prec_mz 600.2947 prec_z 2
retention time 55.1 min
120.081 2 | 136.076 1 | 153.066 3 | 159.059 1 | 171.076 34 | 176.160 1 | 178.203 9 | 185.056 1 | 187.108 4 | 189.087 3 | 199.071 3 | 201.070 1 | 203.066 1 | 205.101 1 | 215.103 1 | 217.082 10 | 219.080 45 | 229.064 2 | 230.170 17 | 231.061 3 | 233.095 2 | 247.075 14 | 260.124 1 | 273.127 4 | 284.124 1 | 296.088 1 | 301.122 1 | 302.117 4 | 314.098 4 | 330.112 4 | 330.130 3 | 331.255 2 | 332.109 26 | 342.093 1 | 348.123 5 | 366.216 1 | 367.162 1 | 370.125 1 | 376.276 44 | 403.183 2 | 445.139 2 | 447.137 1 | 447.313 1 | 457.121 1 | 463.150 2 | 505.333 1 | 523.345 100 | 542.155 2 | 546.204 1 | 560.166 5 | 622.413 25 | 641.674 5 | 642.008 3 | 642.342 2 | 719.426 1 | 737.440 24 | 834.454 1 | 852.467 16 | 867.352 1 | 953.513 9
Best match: DMTDDVFK[+229.1629]
Chance of being right: 0.99
Mods: a TMT 6/10/11-plex tag on K8
Chemical formula: C49[13C]4H83N10[15N]O18S
Calculated monoisotopic mass: 1198.5743 Da
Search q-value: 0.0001
Protein's organism: Mus musculus
Interpreted peaks: 523.345 = y2+ | 219.080 = a2+ | 376.276 = y1+ | 332.109 = int(TDD) | 622.413 = y3+ | 737.440 = y4+ | 230.170 = whole tag | 852.467 = y5+ | 247.075 = b2+ | 217.082 = int(TD) | 953.513 = y6+ | 348.123 = b3+ | 560.166 = b5-H2O+ | 330.112 = b3-H2O+ | 314.098 = int(TDD-H2O) | 187.108 = int(DV-CO) | 199.071 = int(TD-H2O) | 189.087 = int(TD-CO) | 231.061 = int(DD) | 330.130 = int(DDV) | 463.150 = b4+ | 120.081 = immonium F | 229.064 = b2-H2O+ | 445.139 = b4-H2O+ | 233.095 = int(MT) | 834.454 = y5-H2O+ | 215.103 = int(DV) | 205.101 = int(MT-CO) | 203.066 = int(DD-CO) | 505.333 = y2-H2O+ | 719.426 = y4-H2O+

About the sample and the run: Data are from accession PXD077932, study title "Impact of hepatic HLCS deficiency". Sample source (organism): Mus musculus. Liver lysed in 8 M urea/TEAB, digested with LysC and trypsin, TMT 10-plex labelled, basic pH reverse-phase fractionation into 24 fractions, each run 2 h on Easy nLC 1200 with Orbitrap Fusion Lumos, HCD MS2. The sample: run type: fraction series; material: liver; genotype: Hlcs floxed; time: 24 h fasted; tmt mix: eGFP-injected control and iCre-injected Hlcs liver knockout; fraction: 5. Proteolytic enzyme: trypsin. Acquisition: HCD on Orbitrap Fusion Lumos.